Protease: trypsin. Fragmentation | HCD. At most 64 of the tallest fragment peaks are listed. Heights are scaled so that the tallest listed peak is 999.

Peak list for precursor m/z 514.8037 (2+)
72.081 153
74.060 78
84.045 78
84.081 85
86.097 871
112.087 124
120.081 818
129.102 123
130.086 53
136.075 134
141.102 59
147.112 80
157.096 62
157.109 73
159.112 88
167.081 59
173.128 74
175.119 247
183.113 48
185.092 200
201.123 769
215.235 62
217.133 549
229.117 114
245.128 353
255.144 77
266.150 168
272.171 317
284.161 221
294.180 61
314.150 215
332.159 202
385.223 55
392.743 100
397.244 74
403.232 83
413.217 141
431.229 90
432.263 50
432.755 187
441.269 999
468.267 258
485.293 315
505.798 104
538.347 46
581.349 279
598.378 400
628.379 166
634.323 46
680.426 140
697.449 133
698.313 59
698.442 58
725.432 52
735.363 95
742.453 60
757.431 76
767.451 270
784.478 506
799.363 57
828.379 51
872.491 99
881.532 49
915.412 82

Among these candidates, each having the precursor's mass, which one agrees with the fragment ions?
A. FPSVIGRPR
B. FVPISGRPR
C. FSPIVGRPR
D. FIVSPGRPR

A: FPSVIGRPR.

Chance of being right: 99%
Fragment matches:
- y1 +R, 175.12
- y2 +P, 272.17
- y4 +GR, 485.29
- y5 +I, 598.38
- y6 +V, 697.45
- y7 +S, 784.48
- y7 2+, 392.74
- y8 +P, 881.53
- y8 2+, 441.27
- b2 +FP, 245.13
- b3 +S, 332.16
- b4 +V, 431.23
- b7 +IGR, 757.43
- y1-H2O, 157.11
- y2-NH3, 255.14
- y4-NH3, 468.27
- y5-NH3, 581.35
- y7-NH3, 767.45
- y8-H2O 2+, 432.26
- y8-NH3 2+, 432.76
- b3-H2O, 314.15
- b4-H2O, 413.22
- a2, 217.13
- a4, 403.23
- precursor-H2O 2+, 505.80
- internal-PS-CO, 157.10
- internal-PS-H2O, 167.08
- internal-PS, 185.09
- internal-PSV-H2O, 266.15
- internal-PSV, 284.16
- internal-PSVI, 397.24
- V immonium, 72.08
- L/I immonium, 86.10
- R-NH3 immonium, 112.09
- F immonium, 120.08